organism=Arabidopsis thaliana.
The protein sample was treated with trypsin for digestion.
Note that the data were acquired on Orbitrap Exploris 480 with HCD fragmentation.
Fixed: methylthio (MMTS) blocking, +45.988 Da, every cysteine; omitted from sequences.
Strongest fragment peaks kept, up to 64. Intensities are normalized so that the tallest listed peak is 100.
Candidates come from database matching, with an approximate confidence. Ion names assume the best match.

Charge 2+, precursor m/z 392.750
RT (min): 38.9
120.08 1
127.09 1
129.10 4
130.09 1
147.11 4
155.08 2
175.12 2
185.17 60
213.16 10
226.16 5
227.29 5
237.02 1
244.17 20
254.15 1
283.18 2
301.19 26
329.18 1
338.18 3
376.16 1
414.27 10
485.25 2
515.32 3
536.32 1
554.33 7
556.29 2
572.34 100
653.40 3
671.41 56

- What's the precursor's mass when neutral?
  Neutral mass: 783.485 Da; formula: (m/z − 1.00728) × 2.

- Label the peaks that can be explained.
  y(1) +K = 147.11; y(2) +P = 244.17; y(3) +G = 301.19; y(4) +L = 414.27; y(5) +T = 515.32; y(6) +G = 572.34; y(7) +V = 671.41; b(2) +IV = 213.16; y(1)-18 = 129.10; y(1)-17 = 130.09; y(2)-18 = 226.16; y(3)-18 = 283.18; y(6)-18 = 554.33; y(7)-18 = 653.40; a(2) = 185.17; int GP-28 = 127.09; int GP = 155.08; int GTLG = 329.18

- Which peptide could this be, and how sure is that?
  IVGTLGPK (99%)

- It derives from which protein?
  Pyruvate kinase (At2g36580, Q9SJQ0), residues 32 to 39; the same sequence is also encoded elsewhere (other genes: 6).

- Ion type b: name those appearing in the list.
  b2.

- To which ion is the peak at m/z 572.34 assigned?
  m/z 572.34 is due to y(6), that is, the last 6 residues (GTLGPK), charge 1+.